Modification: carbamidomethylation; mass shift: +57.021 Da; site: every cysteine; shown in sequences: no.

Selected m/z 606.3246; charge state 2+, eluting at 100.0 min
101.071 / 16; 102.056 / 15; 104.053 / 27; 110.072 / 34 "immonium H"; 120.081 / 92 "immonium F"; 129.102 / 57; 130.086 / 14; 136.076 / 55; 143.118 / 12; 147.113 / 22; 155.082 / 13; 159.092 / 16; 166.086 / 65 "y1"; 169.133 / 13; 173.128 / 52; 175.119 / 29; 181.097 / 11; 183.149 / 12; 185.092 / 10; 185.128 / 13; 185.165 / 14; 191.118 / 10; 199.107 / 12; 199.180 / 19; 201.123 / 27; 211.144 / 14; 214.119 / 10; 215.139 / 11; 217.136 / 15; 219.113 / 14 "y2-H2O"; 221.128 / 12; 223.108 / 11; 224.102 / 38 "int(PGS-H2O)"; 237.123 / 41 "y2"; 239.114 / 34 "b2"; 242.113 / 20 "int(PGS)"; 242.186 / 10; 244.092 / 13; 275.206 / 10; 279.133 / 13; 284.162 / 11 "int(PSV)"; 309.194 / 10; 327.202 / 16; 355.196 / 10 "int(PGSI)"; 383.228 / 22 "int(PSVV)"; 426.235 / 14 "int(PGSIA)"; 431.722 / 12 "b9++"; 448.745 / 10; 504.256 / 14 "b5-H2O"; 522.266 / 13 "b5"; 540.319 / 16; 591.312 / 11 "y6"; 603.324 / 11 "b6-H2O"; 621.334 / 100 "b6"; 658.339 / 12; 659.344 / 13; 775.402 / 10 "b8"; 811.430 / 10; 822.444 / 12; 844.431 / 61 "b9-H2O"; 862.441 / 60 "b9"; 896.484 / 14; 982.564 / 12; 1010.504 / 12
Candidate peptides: {"THPSVVPGSIAF": 0.99}
Mods: none
Monoisotopic mass: 1210.6346 Da
Bond coverage: 7 of 11
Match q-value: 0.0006
From protein: Vesicle-fusing ATPase (NSF, P46459)
Residues: 51-62
Cleavage: one end was not made by the enzyme

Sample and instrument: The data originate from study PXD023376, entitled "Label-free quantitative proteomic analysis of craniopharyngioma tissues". Origin (species): Homo sapiens. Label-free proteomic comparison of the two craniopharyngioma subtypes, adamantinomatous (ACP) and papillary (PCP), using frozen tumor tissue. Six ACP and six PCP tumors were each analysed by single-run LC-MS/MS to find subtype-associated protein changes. Sample details: material: tumor tissue; clinical group: adamantinomatous craniopharyngioma. The digesting enzyme was trypsin. MS/MS on Q Exactive Plus, fragmentation by HCD.